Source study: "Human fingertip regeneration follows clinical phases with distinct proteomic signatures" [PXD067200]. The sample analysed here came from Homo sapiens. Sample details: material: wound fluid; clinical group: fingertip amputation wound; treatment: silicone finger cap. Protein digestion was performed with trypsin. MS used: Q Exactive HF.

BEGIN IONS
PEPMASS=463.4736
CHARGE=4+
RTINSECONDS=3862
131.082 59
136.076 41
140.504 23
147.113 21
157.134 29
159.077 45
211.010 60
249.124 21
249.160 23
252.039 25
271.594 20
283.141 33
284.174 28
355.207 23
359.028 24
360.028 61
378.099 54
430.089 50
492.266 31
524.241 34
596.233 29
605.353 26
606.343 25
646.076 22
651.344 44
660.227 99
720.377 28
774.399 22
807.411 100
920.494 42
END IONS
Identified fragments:
y1+ +K 147.113
y2+ +H 284.174
y3+ +A 355.207
y4+ +H 492.266
y5+ +L 605.353
y6+ +D 720.377
y7+ +S 807.411
y8+ +L 920.494
b3+ +DDM[Oxidation] 378.099
b6+ +PNA 660.227
b6-CH4SO+ 596.233
int. PNA 283.141
Putative IDs: {"DDM[Oxidation]PNALSALSDLHAHK": "98%"}
Modifications: oxidation on M3 | Formula: C77H123N23O28S | Calculated monoisotopic mass: 1849.8629 Da | Precursor mass error: +1.3 ppm | Intensity explained: 45% | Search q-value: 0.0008 | Organism: Homo sapiens | Neutral mass: 1849.865 Da | Order taken from the database: D1-M3, P4-A6, L7-A9